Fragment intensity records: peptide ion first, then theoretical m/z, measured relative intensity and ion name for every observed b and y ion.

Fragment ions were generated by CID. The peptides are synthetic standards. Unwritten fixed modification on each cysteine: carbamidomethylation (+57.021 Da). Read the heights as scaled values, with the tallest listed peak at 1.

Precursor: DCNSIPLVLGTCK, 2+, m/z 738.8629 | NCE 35
{276.065, 0.031} b2
{307.143, 0.009} y2
{339.186, 0.001} y6++
{390.108, 0.021} b3
{408.191, 0.010} y3
{444.255, 0.001} y8++
{465.213, 0.070} y4
{477.140, 0.053} b4
{500.797, 0.002} y9++
{544.313, 0.036} y10++
{578.297, 0.088} y5
{590.224, 0.144} b5
{601.334, 0.003} y11++
{677.365, 0.037} y6
{681.349, 0.005} y12++
{687.277, 0.004} b6
{790.449, 0.008} y7
{800.361, 0.012} b7
{887.502, 1.000} y8
{899.429, 0.039} b8
{1000.586, 0.056} y9
{1012.513, 0.046} b9
{1069.535, 0.011} b10
{1087.618, 0.032} y10
{1170.582, 0.008} b11
{1201.661, 0.042} y11
{1330.613, 0.005} b12

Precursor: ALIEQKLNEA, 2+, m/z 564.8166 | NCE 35
{185.128, 0.137} b2
{219.098, 0.048} y2
{298.213, 0.168} b3
{333.140, 0.088} y3
{351.693, 0.001} y6++
{398.750, 0.005} b7++
{416.214, 0.014} y7++
{427.255, 0.149} b4
{446.225, 0.051} y4
{455.771, 0.061} b8++
{472.756, 0.785} y8++
{520.293, 1.000} b9++
{529.298, 0.074} y9++
{555.314, 0.306} b5
{574.320, 0.142} y5
{683.409, 0.062} b6
{702.378, 0.282} y6
{796.493, 0.209} b7
{831.421, 0.502} y7
{910.536, 0.222} b8
{944.505, 0.282} y8
{1039.578, 0.005} b9
{1057.589, 0.001} y9

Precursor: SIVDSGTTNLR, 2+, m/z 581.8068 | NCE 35
{175.119, 0.026} y1
{201.123, 0.346} b2
{288.203, 0.110} y2
{300.192, 0.210} b3
{331.185, 0.001} y6++
{374.701, 0.015} y7++
{402.246, 0.140} y3
{415.219, 0.155} b4
{432.215, 0.004} y8++
{481.749, 0.825} y9++
{502.251, 0.217} b5
{503.294, 0.273} y4
{538.291, 0.015} y10++
{559.272, 0.084} b6
{604.341, 0.192} y5
{660.320, 0.086} b7
{661.363, 0.556} y6
{748.395, 0.471} y7
{761.368, 0.050} b8
{863.422, 0.881} y8
{875.411, 0.072} b9
{962.490, 1.000} y9
{988.495, 0.064} b10

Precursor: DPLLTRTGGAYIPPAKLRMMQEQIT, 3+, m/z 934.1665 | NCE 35
{326.171, 0.019} b3
{348.706, 0.001} b6++
{361.208, 0.006} y3
{399.229, 0.004} b7++
{439.255, 0.017} b4
{456.251, 0.007} b9++
{490.251, 0.009} y4
{491.769, 0.040} b10++
{540.303, 0.007} b5
{573.301, 0.112} b11++
{618.309, 0.014} y5
{629.843, 0.062} b12++
{639.339, 0.011} y10++
{678.370, 0.040} b13++
{696.404, 0.019} b6
{723.384, 0.025} y12++
{726.896, 0.008} b14++
{749.350, 0.015} y6
{762.414, 0.038} b15++
{771.910, 1.000} y13++
{797.452, 0.017} b7
{826.462, 0.013} b16++
{828.452, 0.043} y14++
{854.473, 0.010} b8
{880.390, 0.041} y7
{883.004, 0.034} b17++
{911.495, 0.029} b9
{945.502, 0.007} y16++
{961.055, 0.020} b18++
{982.532, 0.105} b10
{1002.524, 0.022} y18++
{1026.575, 0.037} b19++
{1036.491, 0.034} y8
{1145.595, 0.349} b11
{1149.575, 0.054} y9
{1156.124, 0.027} b21++
{1181.622, 0.013} y21++
{1220.646, 0.038} b22++
{1258.679, 0.692} b12
{1277.670, 0.028} y10
{1284.675, 0.138} b23++
{1294.706, 0.019} y23++
{1341.217, 0.003} b24++
{1348.708, 0.014} y11
{1355.732, 0.004} b13
{1445.760, 0.062} y12
{1452.785, 0.002} b14
{1523.822, 0.006} b15
{1542.813, 0.150} y13
{1651.917, 0.002} b16
{1655.897, 0.001} y14
{1889.998, 0.001} y16
{1921.102, 0.001} b18

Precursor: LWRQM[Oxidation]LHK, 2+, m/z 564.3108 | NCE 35
{284.172, 0.072} y2
{300.171, 0.038} b2
{336.679, 0.006} y5++
{366.187, 0.020} b5++
{397.256, 0.059} y3
{414.729, 0.055} y6++
{422.729, 0.028} b6++
{456.272, 0.091} b3
{491.258, 1.000} b7++
{507.769, 0.104} y7++
{544.291, 0.037} y4
{584.330, 0.028} b4
{672.350, 0.054} y5
{731.366, 0.099} b5
{828.451, 0.055} y6
{844.450, 0.399} b6
{981.509, 0.390} b7
{1014.530, 0.001} y7

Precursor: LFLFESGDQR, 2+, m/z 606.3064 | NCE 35
{175.119, 0.055} y1
{261.160, 0.470} b2
{303.178, 0.196} y2
{346.154, 0.095} y6++
{374.244, 0.271} b3
{418.204, 0.093} y3
{475.226, 0.912} y4
{476.230, 0.242} y8++
{521.312, 0.321} b4
{549.764, 0.245} y9++
{562.258, 1.000} y5
{650.355, 0.186} b5
{691.301, 0.416} y6
{737.387, 0.117} b6
{794.408, 0.065} b7
{838.369, 0.679} y7
{909.435, 0.134} b8
{951.453, 0.670} y8
{1037.494, 0.091} b9
{1098.521, 0.036} y9

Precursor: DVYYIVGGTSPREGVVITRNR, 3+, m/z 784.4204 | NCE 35
{223.135, 0.001} y3++
{289.162, 0.012} y2
{330.201, 0.006} y5++
{378.166, 0.249} b3
{379.735, 0.013} y6++
{429.269, 0.003} y7++
{445.263, 0.009} y3
{457.780, 0.112} y8++
{522.301, 0.012} y9++
{541.229, 0.231} b4
{546.311, 0.019} y4
{600.352, 0.008} y10++
{648.878, 0.086} y11++
{654.313, 0.128} b5
{659.395, 0.069} y5
{692.394, 0.075} y12++
{719.354, 0.008} b13++
{742.918, 0.056} y13++
{747.865, 0.025} b14++
{753.382, 0.050} b6
{758.463, 0.054} y6
{771.429, 0.269} y14++
{799.940, 0.576} y15++
{810.403, 0.032} b7
{849.474, 1.000} y16++
{857.532, 0.006} y7
{867.425, 0.018} b8
{903.475, 0.003} b17++
{906.016, 0.614} y17++
{914.553, 0.024} y8
{953.999, 0.002} b18++
{968.472, 0.009} b9
{987.548, 0.432} y18++
{1032.050, 0.026} b19++
{1043.596, 0.011} y9
{1055.504, 0.003} b10
{1069.079, 0.217} y19++
{1089.071, 0.094} b20++
{1118.614, 0.001} y20++
{1152.557, 0.006} b11
{1308.658, 0.003} b12
{1383.781, 0.001} y12
{1437.701, 0.031} b13
{1494.722, 0.002} b14
{1593.791, 0.004} b15
{1692.859, 0.004} b16
{1805.943, 0.002} b17

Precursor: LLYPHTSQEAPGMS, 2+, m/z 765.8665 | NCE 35
{227.175, 0.004} b2
{237.090, 0.008} y2
{294.112, 0.004} y3
{390.239, 0.019} b3
{391.165, 0.442} y4
{462.202, 0.058} y5
{535.269, 0.004} b9++
{571.251, 0.021} y11++
{591.244, 0.021} y6
{619.314, 0.023} b11++
{624.350, 0.012} b5
{647.825, 0.079} b12++
{652.782, 0.112} y12++
{709.324, 0.013} y13++
{713.345, 0.611} b13++
{719.303, 0.022} y7
{725.398, 0.013} b6
{806.335, 0.009} y8
{812.430, 0.009} b7
{907.383, 0.005} y9
{940.489, 0.026} b8
{1044.442, 0.005} y10
{1069.531, 0.107} b9
{1140.568, 1.000} b10
{1141.494, 0.285} y11
{1237.621, 0.002} b11
{1294.643, 0.021} b12
{1304.558, 0.041} y12

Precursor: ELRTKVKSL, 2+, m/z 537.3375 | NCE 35
{219.134, 0.047} y2
{243.134, 0.058} b2
{347.229, 0.113} y3
{364.227, 0.115} b6++
{399.235, 0.054} b3
{428.274, 1.000} b7++
{446.297, 0.030} y4
{471.790, 0.339} b8++
{472.816, 0.531} y8++
{500.283, 0.077} b4
{574.392, 0.004} y5
{628.378, 0.133} b5
{675.440, 0.045} y6
{727.446, 0.275} b6
{831.541, 0.037} y7
{855.541, 0.080} b7
{942.573, 0.011} b8

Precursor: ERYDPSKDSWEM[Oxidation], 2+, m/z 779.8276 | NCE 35
{286.151, 0.011} b2
{295.096, 0.016} y2
{406.168, 0.005} y6++
{449.214, 0.008} b3
{481.175, 0.015} y3
{496.228, 0.006} b8++
{498.211, 0.003} y8++
{564.241, 0.523} b4
{568.207, 0.024} y4
{632.783, 0.024} b10++
{637.256, 0.004} y10++
{661.294, 0.009} b5
{683.234, 0.041} y5
{697.305, 0.104} b11++
{715.306, 1.000} y11++
{811.329, 0.013} y6
{876.421, 0.050} b7
{898.361, 0.006} y7
{991.448, 0.068} b8
{995.414, 0.336} y8
{1078.480, 0.018} b9
{1110.441, 0.004} y9
{1264.559, 0.027} b10
{1273.504, 0.005} y10
{1393.602, 0.013} b11

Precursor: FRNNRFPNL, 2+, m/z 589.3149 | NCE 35
{246.145, 0.151} y2
{304.177, 0.252} b2
{323.687, 0.089} y5++
{343.198, 0.578} y3
{344.686, 0.693} b5++
{380.709, 0.003} y6++
{418.220, 0.536} b3
{437.730, 0.038} y7++
{466.746, 0.174} b7++
{490.266, 0.560} y4
{515.781, 1.000} y8++
{532.263, 0.281} b4
{646.367, 0.552} y5
{688.364, 0.353} b5
{760.410, 0.206} y6
{835.432, 0.122} b6
{874.453, 0.917} y7
{932.485, 0.051} b7
{1030.554, 0.262} y8
{1046.528, 0.021} b8

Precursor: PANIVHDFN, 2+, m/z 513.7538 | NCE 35
{169.097, 0.196} b2
{280.129, 0.258} y2
{283.140, 0.396} b3
{316.679, 0.065} b6++
{374.193, 1.000} b7++
{395.156, 0.147} y3
{396.224, 0.538} b4
{429.709, 0.012} y7++
{447.727, 0.777} b8++
{465.227, 0.025} y8++
{495.293, 0.473} b5
{532.215, 0.783} y4
{631.283, 0.652} y5
{632.352, 0.705} b6
{744.367, 0.222} y6
{747.378, 0.560} b7
{858.410, 0.753} y7
{894.447, 0.452} b8
{929.448, 0.230} y8

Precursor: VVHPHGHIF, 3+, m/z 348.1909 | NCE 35
{166.086, 0.216} y1
{199.144, 0.241} b2
{217.132, 0.017} b4++
{237.129, 0.062} y4++
{279.170, 0.093} y2
{285.661, 0.031} b5++
{314.172, 0.002} b6++
{336.203, 0.202} b3
{354.185, 0.059} y6++
{382.701, 0.280} b7++
{416.229, 0.023} y3
{422.714, 1.000} y7++
{433.256, 0.013} b4
{439.243, 0.374} b8++
{472.248, 0.558} y8++
{473.251, 0.260} y4
{610.310, 0.092} y5
{627.336, 0.005} b6
{707.362, 0.044} y6
{764.395, 0.019} b7